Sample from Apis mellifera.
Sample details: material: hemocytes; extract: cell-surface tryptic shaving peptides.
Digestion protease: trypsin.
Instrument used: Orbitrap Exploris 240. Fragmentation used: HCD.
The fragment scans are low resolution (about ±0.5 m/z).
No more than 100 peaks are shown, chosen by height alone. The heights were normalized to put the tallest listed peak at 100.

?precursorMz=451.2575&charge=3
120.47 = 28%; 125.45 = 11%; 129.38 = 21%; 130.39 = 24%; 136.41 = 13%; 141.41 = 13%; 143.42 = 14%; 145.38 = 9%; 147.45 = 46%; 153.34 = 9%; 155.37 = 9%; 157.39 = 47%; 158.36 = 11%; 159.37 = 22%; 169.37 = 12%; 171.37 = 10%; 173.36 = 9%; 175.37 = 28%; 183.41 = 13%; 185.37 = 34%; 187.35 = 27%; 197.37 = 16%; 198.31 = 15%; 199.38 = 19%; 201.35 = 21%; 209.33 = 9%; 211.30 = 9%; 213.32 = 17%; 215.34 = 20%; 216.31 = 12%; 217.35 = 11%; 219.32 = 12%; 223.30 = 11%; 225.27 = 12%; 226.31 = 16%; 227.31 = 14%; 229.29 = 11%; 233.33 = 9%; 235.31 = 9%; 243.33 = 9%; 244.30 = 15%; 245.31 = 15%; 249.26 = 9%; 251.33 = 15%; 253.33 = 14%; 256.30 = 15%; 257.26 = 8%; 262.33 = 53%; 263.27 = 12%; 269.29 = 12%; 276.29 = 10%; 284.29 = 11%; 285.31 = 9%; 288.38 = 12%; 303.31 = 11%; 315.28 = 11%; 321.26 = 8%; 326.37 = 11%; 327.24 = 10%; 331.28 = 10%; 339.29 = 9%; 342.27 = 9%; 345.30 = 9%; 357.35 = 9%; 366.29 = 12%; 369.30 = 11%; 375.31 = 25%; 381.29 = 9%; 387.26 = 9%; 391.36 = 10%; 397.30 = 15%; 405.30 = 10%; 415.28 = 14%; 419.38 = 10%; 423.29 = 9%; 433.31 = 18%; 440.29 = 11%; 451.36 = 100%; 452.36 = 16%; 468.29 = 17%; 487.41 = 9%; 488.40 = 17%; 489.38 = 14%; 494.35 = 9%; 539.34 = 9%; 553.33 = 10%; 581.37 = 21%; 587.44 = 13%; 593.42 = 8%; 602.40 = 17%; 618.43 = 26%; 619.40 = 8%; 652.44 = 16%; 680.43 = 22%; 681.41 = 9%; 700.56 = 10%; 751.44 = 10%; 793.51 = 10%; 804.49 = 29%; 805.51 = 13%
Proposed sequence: IASGADHLVLLDK
Probability: 99%
Modifications: none
Monoisotopic mass: 1350.7507 Da
Precursor error: -0.0 ppm
Share of listed intensity explained: 18%
Cleavages seen: 8 of 12
Protein match: Regulator of chromosome condensation (RCC1, A0A7M6UWD5)
Location: 184-196
Residues the ladder does not order: I1-A2, S3-D6
Ions assigned: 147.45 -> y1; 157.39 -> a2; 185.37 -> b2; 244.30 -> a3 or y2-H2O; 262.33 -> y2; 375.31 -> y3; 419.38 -> y7^2+; 488.40 -> y4; 587.44 -> y5; 652.44 -> b7; 700.56 -> y6